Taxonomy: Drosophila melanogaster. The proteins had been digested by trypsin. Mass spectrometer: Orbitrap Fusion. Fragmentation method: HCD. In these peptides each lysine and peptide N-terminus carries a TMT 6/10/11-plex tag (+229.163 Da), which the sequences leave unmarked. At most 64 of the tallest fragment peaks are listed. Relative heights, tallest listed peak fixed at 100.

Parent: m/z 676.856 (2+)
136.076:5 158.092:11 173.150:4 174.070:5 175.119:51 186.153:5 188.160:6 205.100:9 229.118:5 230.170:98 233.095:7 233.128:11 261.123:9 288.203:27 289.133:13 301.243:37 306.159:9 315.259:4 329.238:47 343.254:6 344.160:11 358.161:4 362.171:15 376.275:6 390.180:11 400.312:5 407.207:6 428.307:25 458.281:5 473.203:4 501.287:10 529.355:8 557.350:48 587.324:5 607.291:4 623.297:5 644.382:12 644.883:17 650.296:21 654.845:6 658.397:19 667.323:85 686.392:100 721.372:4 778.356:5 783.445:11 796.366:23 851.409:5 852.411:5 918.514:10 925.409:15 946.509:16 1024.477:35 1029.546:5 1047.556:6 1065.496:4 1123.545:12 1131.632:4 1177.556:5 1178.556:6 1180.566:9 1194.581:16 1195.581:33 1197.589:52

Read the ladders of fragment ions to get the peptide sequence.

The precursor sits at m/z 676.856 with charge 2+, so the neutral mass is 1351.697 Da.

y fragments, read from the C-terminus, starting with one water and one proton (19.018):
y1 175.119: +156.101 = R
y2 306.159: +131.040 = M
y3 407.207: +101.048 = T
y5 667.323: +260.116 = a gap that may be L/I + M(+15.99), or P + Y (this step gives no order)
y6 796.366: +129.043 = E
y7 925.409: +129.043 = E
y8 1024.477: +99.068 = V
What is left from the last y ion to MH+: 328.23 = V with the terminal +229.16

The b ions, taken from the N-terminus, build up from a proton (1.007):
b1 329.238: +328.231 = V with the terminal +229.16
b2 428.307: +99.069 = V
b3 557.350: +129.043 = E
b4 686.392: +129.042 = E
b5 783.445: +97.053 = P
b6 946.509: +163.064 = Y
b7 1047.556: +101.047 = T
Last b -> MH+ - H2O (whole peptide): 287.14 = a gap that may be M + R, or T + W (this step gives no order)

Spectrum assigned to VVEEPYTMR (calc. 1351.701 Da).

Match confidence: very strong, 99%
Annotated peaks:
- imm(Y), 136.076
- y1-17, 158.092
- y1, 175.119
- internal-TM-28, 205.100
- internal-VE, 229.118
- intact tag, 230.170
- internal-TM, 233.095
- internal-PY-28, 233.128
- internal-PY, 261.123
- y2-17, 289.133
- a1, 301.243
- y2, 306.159
- b1, 329.238
- internal-PYT-18, 344.160
- internal-VEE, 358.161
- internal-PYT, 362.171
- y3-17, 390.180
- a2, 400.312
- y3, 407.207
- b2, 428.307
- a3, 529.355
- b3, 557.350
- y5-17, 650.296
- a4, 658.397
- y5, 667.323
- b4, 686.392
- y6-18, 778.356
- b5, 783.445
- y6, 796.366
- a6, 918.514
- y7, 925.409
- b6, 946.509
- y8, 1024.477
- b7-18, 1029.546
- b7, 1047.556